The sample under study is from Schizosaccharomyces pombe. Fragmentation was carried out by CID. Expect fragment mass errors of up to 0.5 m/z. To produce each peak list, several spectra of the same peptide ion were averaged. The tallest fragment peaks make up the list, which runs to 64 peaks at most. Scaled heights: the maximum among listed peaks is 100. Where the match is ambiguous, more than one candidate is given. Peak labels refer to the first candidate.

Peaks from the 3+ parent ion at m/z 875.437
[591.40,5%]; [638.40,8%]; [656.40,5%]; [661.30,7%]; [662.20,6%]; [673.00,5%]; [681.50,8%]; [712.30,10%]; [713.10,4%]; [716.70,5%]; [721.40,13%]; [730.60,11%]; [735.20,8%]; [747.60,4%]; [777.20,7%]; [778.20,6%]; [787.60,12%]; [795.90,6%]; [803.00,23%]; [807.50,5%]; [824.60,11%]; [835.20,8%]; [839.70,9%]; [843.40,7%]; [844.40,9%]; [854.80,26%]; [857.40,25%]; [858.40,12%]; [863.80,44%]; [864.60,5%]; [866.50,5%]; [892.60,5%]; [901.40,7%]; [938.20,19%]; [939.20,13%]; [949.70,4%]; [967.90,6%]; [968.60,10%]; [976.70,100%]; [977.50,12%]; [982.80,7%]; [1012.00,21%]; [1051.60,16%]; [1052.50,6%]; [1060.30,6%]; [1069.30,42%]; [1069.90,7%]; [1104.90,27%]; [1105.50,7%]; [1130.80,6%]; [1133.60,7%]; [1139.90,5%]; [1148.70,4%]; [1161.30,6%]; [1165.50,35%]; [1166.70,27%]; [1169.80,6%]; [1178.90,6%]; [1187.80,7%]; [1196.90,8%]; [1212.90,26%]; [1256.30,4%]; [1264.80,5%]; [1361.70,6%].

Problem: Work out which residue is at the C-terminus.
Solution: Residue: lysine (K).

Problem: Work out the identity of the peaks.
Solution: 661.30 y6; 721.40 b14-H2O^2; 730.60 b14^2; 787.60 b15^2; 844.40 b16^2; 863.80 y15^2; 938.20 y8; 939.20 y8 13C; 976.70 y17^2; 1012.00 y18^2; 1051.60 y9; 1052.50 y9 13C; 1069.30 y19^2; 1104.90 y20^2; 1165.50 y10; 1166.70 y10 13C; 1212.90 y22^2; 1361.70 y12

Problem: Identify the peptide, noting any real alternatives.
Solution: LSSEANAPELHNPVNLNYDAQLSK (confidence 0.99)

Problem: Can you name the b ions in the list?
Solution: b14, b15 and b16.

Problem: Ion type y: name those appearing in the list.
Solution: y6, y8, y9, y10, y12, y15, y17, y18, y19, y20 and y22.

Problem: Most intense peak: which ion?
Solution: m/z 976.70 is identified as y17^2, representing the last 17 residues (PELHNPVNLNYDAQLSK), charge 2+.